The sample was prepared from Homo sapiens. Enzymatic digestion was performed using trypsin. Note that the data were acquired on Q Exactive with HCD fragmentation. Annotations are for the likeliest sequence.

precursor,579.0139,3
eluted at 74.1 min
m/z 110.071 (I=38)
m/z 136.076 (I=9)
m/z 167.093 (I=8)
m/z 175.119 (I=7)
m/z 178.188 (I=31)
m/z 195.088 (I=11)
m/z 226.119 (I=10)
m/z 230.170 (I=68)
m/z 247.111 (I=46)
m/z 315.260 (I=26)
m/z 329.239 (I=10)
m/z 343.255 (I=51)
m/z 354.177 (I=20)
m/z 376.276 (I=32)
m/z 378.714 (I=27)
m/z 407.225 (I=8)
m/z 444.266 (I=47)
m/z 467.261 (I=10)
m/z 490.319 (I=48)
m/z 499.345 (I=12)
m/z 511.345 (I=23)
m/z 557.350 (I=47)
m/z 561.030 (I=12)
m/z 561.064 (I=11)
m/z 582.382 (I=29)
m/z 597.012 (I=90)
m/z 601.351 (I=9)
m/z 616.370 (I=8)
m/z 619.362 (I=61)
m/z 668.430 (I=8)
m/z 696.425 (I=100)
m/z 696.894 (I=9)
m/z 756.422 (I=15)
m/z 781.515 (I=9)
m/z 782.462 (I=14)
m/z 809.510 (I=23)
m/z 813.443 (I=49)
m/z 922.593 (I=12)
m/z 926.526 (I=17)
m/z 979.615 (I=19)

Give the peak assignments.
ion	m/z
imm. H	110.071
GH-CO internal	167.093
GH internal	195.088
tag ion	230.170
a1	315.260
b1	343.255
PAAN internal	354.177
y1	376.276
y4²⁺	378.714
y5²⁺	407.225
PAANI internal	467.261
y2	490.319
b3	511.345
b4	582.382
y3-H2O	601.351
y3	619.362
a5	668.430
b5	696.425
y11²⁺	696.894
y4	756.422
a6	781.515
b6	809.510
y5	813.443
b7	922.593
y6	926.526
b8	979.615

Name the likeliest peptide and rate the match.
[TMT6plex]-IPAANILGHENK[TMT6plex]
Confidence: 0.99
Not ruled out: none in contention

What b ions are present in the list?
b1, b3, b4, b5, b6, b7 and b8.

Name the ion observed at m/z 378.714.
What appears at m/z 378.714 is y4²⁺, namely the last 4 residues (HENK), charge 2+.